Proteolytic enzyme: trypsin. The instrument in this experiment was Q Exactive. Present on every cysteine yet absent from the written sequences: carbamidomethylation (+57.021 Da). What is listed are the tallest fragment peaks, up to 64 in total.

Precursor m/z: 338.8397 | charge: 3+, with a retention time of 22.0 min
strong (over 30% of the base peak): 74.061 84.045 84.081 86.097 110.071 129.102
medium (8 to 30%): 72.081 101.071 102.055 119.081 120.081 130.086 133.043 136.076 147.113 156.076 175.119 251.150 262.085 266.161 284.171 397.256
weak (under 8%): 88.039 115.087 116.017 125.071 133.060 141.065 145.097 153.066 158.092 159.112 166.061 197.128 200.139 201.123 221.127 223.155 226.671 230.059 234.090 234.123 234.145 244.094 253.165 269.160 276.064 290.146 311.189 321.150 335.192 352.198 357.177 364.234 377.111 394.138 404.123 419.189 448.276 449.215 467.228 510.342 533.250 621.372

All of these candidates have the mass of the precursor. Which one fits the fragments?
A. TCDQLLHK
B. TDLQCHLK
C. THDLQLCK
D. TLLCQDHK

The answer is A.

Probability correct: 99%
Matched peaks: 86.097 is imm. L/I, 110.071 is imm. H, 74.061 is y1^2, 84.045 is imm. Q-NH3, 84.081 is imm. K-NH3, 129.102 is y1-H2O, 251.150 is int LH, 284.171 is y2, 147.113 is y1, 130.086 is y1-NH3, 266.161 is y2-H2O, 133.043 is imm. C(cam), 262.085 is b2, 397.256 is y3, 101.071 is imm. Q, 404.123 is int CDQ, 244.094 is int DQ, 276.064 is int CD, 621.372 is y5-NH3, 88.039 is imm. D, 311.189 is y5-NH3^2, 223.155 is int LH-CO, 510.342 is y4, 377.111 is b3, 364.234 is int LLH, 234.090 is a2, 357.177 is int DQL